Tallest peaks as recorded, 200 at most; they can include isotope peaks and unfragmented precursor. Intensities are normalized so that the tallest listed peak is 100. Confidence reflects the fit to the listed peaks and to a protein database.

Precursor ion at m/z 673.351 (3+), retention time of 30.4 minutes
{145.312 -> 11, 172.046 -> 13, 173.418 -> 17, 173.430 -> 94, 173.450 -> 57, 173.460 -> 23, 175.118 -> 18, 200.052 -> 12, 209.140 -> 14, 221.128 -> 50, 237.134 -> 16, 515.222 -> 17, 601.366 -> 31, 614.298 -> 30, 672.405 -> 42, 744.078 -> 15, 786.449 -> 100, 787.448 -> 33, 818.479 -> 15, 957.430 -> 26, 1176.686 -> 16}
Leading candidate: TFEHVVEDFKNAEILAR
Match confidence: 90%
Modifications: none | Molecular formula: C91H140N24O28 | Calculated mass: 2017.0269 Da | Matched intensity: 52% | Cleavages seen: 6 of 16 | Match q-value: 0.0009 | Protein: Ribonuclease R (rnr, Q185A2) | Protein positions: 387-403 | Neutral mass: 2017.031 Da
Annotation:
  175.118 y1
  209.140 HV-CO internal
  221.128 a2
  237.134 HV internal
  515.222 b4
  601.366 y5
  614.298 b5
  786.449 y7
  787.448 y7 iso1
  957.430 b8

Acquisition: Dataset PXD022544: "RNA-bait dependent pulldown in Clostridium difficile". Origin (species): Clostridioides difficile 630. The sample: strain: 630; material: cell lysate; extract: RNA-bait pull-down eluate (streptavidin beads). Proteolysis: trypsin. Which instrument and fragmentation? Orbitrap Fusion and HCD.